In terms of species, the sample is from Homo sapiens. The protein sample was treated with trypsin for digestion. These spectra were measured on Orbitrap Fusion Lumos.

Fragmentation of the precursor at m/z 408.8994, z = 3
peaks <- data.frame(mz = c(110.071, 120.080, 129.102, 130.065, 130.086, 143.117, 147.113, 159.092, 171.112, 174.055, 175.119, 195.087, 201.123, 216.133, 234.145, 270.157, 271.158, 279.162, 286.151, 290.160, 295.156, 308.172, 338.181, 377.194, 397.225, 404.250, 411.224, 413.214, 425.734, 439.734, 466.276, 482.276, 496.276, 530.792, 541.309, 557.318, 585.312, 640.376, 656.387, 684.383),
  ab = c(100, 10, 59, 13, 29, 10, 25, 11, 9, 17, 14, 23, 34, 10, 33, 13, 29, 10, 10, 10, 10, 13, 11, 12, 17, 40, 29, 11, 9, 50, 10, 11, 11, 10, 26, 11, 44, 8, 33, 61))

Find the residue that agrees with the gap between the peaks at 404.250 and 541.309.
Peak-to-peak difference 137.059; matches histidine (H), residue mass 137.059.

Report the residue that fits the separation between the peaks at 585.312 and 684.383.
Gap: 99.071 | Match: valine (V) | Residue mass: 99.068

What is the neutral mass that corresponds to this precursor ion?
The m/z less the proton mass (1.00728), all multiplied by 3, is 1223.676 Da.

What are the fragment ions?
mz,ion
110.071,H immonium
129.102,y1-H2O
130.086,y1-NH3
143.117,internal GL-CO
147.113,y1
159.092,W immonium
171.112,internal GL
195.087,internal HG
201.123,internal LS
216.133,y2-H2O
234.145,y2
271.158,y5^2
286.151,b2
308.172,internal HGL
404.250,y4
411.224,b6^2
439.734,b7^2
496.276,b8^2
530.792,b9-H2O^2
541.309,y5
557.318,a4
585.312,b4
640.376,y6
656.387,a5
684.383,b5

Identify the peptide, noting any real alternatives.
ERLWVHGLSK (confidence 99%)

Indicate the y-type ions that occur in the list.
y1, y2, y4, y5 and y6.